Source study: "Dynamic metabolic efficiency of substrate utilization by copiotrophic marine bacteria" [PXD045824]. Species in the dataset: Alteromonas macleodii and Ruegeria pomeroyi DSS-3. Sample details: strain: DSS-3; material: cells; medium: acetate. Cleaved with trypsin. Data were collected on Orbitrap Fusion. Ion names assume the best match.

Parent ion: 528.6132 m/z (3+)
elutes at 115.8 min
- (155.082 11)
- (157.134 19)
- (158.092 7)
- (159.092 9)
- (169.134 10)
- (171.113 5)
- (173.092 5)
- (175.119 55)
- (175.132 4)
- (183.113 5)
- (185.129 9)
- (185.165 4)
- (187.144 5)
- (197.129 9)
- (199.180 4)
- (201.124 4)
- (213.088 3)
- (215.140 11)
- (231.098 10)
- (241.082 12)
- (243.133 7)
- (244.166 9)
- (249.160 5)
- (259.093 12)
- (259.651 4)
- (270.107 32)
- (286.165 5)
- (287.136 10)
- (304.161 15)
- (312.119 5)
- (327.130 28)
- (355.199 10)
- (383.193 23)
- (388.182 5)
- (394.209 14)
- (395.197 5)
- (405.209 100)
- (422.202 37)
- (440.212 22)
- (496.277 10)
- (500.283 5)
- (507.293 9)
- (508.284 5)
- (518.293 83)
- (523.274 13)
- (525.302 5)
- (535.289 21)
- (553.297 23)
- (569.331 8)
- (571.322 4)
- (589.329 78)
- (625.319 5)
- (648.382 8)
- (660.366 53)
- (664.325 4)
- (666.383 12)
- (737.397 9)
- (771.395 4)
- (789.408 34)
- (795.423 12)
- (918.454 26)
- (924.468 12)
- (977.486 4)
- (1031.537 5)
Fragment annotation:
* 175.119 = y_1 +R
* 304.161 = y_2 +E
* 405.209 = y_3 +T
* 518.293 = y_4 +L
* 259.651 = y_4^2
* 589.329 = y_5 +A
* 660.366 = y_6 +A
* 789.408 = y_7 +E
* 918.454 = y_8 +E
* 1031.537 = y_9 +L
* 171.113 = b_2 +LG
* 440.212 = b_5 +PGD
* 553.297 = b_6 +L
* 666.383 = b_7 +L
* 795.423 = b_8 +E
* 924.468 = b_9 +E
* 158.092 = y_1-NH3
* 287.136 = y_2-NH3
* 388.182 = y_3-NH3
* 500.283 = y_4-H2O
* 571.322 = y_5-H2O
* 286.165 = y_5-H2O^2
* 771.395 = y_7-H2O
* 422.202 = b_5-H2O
* 535.289 = b_6-H2O
* 977.486 = b_10-H2O
* 525.302 = a_6
* 155.082 = int. GP
* 157.134 = int. AL-CO
* 185.129 = int. AL
* 187.144 = int. LT-CO
* 197.129 = int. LT-H2O
* 213.088 = int. TE-H2O
* 215.140 = int. LT
* 231.098 = int. TE
* 241.082 = int. EE-H2O
* 243.133 = int. LE
* 259.093 = int. EE
* 270.107 = int. PGD
* 327.130 = int. GPGD
* 383.193 = int. PGDL
* 496.277 = int. PGDLL
* 625.319 = int. PGDLLE
Ranked matches:
1. LGPGDLLEEAALTER [confident, 99%]
PTMs: none
Chemical formula: C68H114N18O25
Calculated monoisotopic mass: 1582.8203 Da
Protein's organism: Ruegeria pomeroyi
Neutral mass: 1582.818 Da